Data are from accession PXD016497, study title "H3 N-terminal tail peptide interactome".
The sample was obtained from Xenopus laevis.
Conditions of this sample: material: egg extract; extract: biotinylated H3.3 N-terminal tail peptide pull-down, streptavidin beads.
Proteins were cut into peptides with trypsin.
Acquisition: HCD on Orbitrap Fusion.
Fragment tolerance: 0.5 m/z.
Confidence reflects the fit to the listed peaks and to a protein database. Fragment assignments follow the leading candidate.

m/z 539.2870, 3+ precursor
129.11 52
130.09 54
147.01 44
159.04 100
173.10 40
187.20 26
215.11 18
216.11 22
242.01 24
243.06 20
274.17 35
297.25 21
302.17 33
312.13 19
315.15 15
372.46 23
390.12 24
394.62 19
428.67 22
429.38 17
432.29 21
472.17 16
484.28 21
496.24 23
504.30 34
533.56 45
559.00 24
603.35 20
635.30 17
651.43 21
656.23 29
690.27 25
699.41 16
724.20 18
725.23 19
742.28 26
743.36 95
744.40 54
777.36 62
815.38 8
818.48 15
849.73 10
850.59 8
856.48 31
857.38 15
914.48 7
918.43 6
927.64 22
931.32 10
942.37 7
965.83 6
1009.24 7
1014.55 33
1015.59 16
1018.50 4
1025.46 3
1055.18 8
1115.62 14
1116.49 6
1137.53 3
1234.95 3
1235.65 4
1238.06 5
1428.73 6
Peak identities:
y1-H2O: 129.11
y1-NH3: 130.09
y1: 147.01
imm(W): 159.04
b2: 216.11
b3: 315.15
y7++: 372.46
y4: 432.29
b9-H2O++ or b9-NH3++: 472.17
b4-NH3: 484.28
p-H2O+++: 533.56
y12++: 651.43
y6: 656.23
y7: 743.36
y8: 856.48
y8 iso1: 857.38
y9: 927.64
b9-H2O: 942.37
y10: 1014.55
y10 iso1: 1015.59
y11: 1115.62
y11 iso1: 1116.49
Best candidate: QSVWTSAISSHLATK (99%)
Elemental formula: C71H114N20O23; Calculated monoisotopic mass: 1614.8366 Da; Intensity explained: 48%; Backbone bonds with an ion: 10 of 14; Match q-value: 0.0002; Neutral mass: 1614.839 Da